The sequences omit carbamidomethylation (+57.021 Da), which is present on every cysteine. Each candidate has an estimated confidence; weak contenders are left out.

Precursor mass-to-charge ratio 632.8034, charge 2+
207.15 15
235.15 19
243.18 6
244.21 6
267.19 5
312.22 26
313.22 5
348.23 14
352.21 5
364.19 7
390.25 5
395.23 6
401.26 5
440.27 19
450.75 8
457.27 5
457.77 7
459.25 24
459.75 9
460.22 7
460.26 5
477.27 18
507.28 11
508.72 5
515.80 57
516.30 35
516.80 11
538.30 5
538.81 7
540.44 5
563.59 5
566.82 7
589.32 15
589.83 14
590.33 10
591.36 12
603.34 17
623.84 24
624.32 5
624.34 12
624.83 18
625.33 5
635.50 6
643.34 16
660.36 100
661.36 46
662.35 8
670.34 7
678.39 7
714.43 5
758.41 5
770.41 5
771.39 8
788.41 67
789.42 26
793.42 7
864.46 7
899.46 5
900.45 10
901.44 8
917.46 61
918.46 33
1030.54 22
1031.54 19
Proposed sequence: SFLEQGYQHR
Match probability: 0.99
PTMs: none; Calculated mass: 1263.5996 Da; Mass error: -5.8 ppm; Explained intensity: 66%; Backbone bonds with an ion: 8 of 9; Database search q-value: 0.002; From protein: V-type proton ATPase subunit a, Golgi isoform (STV1, P37296); Protein positions: 228-237; Cleavage: one end was not made by the enzyme; Order not shown by the fragments: H9-R10
Fragment annotation:
207.15 15 a2
235.15 19 b2
243.18 6 ?
244.21 6 ?
267.19 5 ?
312.22 26 y2
313.22 5 ?
348.23 14 b3
352.21 5 ?
364.19 7 ?
390.25 5 ?
395.23 6 ?
401.26 5 ?
440.27 19 y3
450.75 8 ?
457.27 5 ?
457.77 7 ?
459.25 24 b4-H2O
459.75 9 ?
460.22 7 ?
460.26 5 ?
477.27 18 b4
507.28 11 ?
508.72 5 ?
515.80 57 y8²⁺
516.30 35 ?
516.80 11 ?
538.30 5 ?
538.81 7 ?
540.44 5 ?
563.59 5 ?
566.82 7 ?
589.32 15 y9²⁺
589.83 14 ?
590.33 10 ?
591.36 12 ?
603.34 17 y4
623.84 24 parent-H2O²⁺
624.32 5 ?
624.34 12 ?
624.83 18 ?
625.33 5 ?
635.50 6 ?
643.34 16 y5-NH3
660.36 100 y5
661.36 46 y5 isotope
662.35 8 b6
670.34 7 ?
678.39 7 ?
714.43 5 ?
758.41 5 ?
770.41 5 y6-H2O
771.39 8 y6-NH3
788.41 67 y6
789.42 26 y6 isotope
793.42 7 ?
864.46 7 ?
899.46 5 y7-H2O
900.45 10 y7-NH3
901.44 8 ?
917.46 61 y7
918.46 33 y7 isotope
1030.54 22 y8
1031.54 19 ?

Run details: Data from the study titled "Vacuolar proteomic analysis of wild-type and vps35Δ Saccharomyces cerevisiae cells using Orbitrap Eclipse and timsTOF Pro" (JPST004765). Origin (species): Saccharomyces cerevisiae. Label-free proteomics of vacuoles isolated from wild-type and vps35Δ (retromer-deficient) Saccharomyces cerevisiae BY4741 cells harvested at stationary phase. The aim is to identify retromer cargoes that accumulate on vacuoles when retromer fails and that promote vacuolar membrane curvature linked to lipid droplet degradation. Conditions of this sample: strain: BY4741; material: isolated vacuoles; genotype: vps35 deletion; time: stationary phase. The proteins underwent trypsin digestion. Fragment tolerance: 0.5 m/z.